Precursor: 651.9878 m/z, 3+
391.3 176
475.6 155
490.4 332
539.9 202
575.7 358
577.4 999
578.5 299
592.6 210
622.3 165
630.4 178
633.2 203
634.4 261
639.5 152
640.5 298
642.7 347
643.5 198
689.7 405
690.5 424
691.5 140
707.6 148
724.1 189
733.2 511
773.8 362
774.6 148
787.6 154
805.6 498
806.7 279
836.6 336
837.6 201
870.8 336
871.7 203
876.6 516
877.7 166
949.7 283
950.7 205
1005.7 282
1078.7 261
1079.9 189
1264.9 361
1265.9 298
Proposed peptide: LTYTLDEIEADLSVDEK, 99%
Modifications: none
Formula: C85H136N18O34
Monoisotopic mass: 1952.9466 Da
Precursor mass error: -2.6 ppm
Explained intensity: 83%
Bond coverage: 11 of 16
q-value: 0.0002
Observed mass: 1952.942 Da
Order not shown by the fragments: L1-T2, Y3-L5, D15-K17
Peak annotations: 391.3 is y3, 475.6 is b8++, 490.4 is y4, 539.9 is b9++, 575.7 is b10++, 577.4 is y5, 578.5 is y5 iso1, 592.6 is b5, 633.2 is b11++, 689.7 is b12++, 690.5 is y6, 691.5 is y6 iso1, 707.6 is b6, 724.1 is b13-H2O++, 733.2 is b13++, 773.8 is b14-H2O++, 787.6 is y7-H2O, 805.6 is y7, 806.7 is y7 iso1, 836.6 is b7, 837.6 is b7 iso1, 870.8 is y15++, 876.6 is y8, 877.7 is y8 iso1, 949.7 is b8, 950.7 is b8 iso1, 1005.7 is y9, 1078.7 is b9, 1079.9 is b9 iso1, 1264.9 is b11, 1265.9 is b11 iso1

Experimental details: The sample under study is from Selaginella moellendorffii. Sample details: run type: fraction series; material: green tissue; extract: native protein extract, size exclusion chromatography; fraction: SEC fraction 23. enzyme=trypsin. The mass spectrometer was Orbitrap Fusion Lumos. Fragment m/z values are accurate only to about 0.5.